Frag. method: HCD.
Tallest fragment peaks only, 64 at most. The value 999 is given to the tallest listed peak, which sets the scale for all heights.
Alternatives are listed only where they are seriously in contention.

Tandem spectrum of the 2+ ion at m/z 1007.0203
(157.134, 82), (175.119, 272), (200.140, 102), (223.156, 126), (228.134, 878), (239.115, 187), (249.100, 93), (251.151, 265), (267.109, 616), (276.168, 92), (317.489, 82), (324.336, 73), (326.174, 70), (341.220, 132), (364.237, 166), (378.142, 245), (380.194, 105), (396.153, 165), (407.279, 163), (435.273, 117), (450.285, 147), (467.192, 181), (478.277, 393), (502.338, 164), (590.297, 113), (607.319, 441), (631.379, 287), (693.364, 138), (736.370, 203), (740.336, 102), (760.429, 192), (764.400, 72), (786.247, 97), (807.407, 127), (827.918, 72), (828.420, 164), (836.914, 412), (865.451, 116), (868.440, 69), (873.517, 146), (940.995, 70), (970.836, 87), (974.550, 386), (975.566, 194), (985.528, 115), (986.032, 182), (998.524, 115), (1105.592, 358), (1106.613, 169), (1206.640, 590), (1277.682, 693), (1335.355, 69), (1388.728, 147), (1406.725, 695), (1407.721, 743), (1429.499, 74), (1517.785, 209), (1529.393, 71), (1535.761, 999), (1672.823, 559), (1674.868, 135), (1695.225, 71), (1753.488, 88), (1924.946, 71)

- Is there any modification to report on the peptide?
  Yes, namely carbamylation on the N-terminus.

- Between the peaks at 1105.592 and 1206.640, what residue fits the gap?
  Between the peaks lies a gap of 101.048, matching threonine (T), for which the residue mass is 101.048.

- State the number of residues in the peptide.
  Number of residues: 17.

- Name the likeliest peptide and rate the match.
    (carb)-ALLHEEATMTIEELLTR: 99%

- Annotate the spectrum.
  175.119  y1
200.140  a2
223.156  int LH-CO
228.134  b2
239.115  int HE-CO
249.100  int HE-H2O
251.151  int LH
267.109  int HE
276.168  y2
341.220  b3
364.237  int LLH
378.142  int HEE-H2O
380.194  int LHE
396.153  int HEE
450.285  a4
467.192  int HEEA
478.277  b4
502.338  y4
607.319  b5
631.379  y5
736.370  b6
760.429  y6
807.407  b7
827.918  y14-H2O^2
836.914  y14^2
873.517  y7
940.995  y16-H2O^2
974.550  y8
998.524  precursor-NH3^2
1105.592  y9
1206.640  y10
1277.682  y11
1388.728  y12-H2O
1406.725  y12
1407.721  y12 13C
1535.761  y13
1672.823  y14

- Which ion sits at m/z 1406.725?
  m/z: 1406.725 | Ion: y12 | Description: the last 12 residues (EATMTIEELLTR), charge 1+